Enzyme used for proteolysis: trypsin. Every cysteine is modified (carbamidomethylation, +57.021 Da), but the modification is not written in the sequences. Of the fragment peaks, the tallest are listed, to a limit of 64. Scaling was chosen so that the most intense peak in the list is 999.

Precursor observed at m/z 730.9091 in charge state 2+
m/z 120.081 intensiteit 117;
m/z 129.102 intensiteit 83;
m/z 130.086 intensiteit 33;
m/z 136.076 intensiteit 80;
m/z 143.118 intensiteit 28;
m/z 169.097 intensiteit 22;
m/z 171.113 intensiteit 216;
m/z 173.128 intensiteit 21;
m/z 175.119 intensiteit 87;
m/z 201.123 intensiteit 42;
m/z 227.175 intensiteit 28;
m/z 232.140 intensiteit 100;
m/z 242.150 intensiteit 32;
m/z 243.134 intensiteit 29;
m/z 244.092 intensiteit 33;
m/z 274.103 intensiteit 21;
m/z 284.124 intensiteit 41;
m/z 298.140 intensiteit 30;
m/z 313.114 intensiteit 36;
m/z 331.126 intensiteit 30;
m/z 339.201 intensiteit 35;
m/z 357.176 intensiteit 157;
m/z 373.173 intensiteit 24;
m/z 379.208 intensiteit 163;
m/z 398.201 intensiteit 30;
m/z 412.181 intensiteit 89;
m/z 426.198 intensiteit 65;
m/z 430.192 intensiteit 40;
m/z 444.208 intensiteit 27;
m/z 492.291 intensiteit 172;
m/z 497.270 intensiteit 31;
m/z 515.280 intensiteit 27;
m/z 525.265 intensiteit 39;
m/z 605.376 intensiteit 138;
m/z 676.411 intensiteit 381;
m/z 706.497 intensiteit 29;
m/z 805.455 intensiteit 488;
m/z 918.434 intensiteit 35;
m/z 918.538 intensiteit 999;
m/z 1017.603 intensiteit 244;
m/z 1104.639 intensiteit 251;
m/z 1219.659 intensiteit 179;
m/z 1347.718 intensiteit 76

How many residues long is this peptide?
It contains 14 residues.

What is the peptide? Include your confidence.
{"LGAN[+0.9840]SVLEALLFGR": 0.99}

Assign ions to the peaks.
- 175.119: y1
- 232.140: y2
- 379.208: y3
- 492.291: y4
- 605.376: y5
- 676.411: y6
- 805.455: y7
- 918.538: y8
- 1017.603: y9
- 1104.639: y10
- 1219.659: y11
- 1347.718: y13
- 171.113: b2
- 242.150: b3
- 357.176: b4
- 444.208: b5
- 426.198: b5-H2O
- 525.265: b6-H2O
- 143.118: a2
- 227.175: int(LL)
- 243.134: int(LE)
- 244.092: int(GAN[+0.9840])
- 274.103: int(AN[+0.9840]S)
- 331.126: int(GAN[+0.9840]S)
- 373.173: int(AN[+0.9840]SV)
- 120.081: immonium F

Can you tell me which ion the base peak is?
What appears at m/z 918.538 is y8, namely the last 8 residues (LEALLFGR), charge 1+.

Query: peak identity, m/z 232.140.
m/z 232.140, ion y2, the last 2 residues (GR), charge 1+.

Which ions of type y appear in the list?
y1, y2, y3, y4, y5, y6, y7, y8, y9, y10, y11 and y13.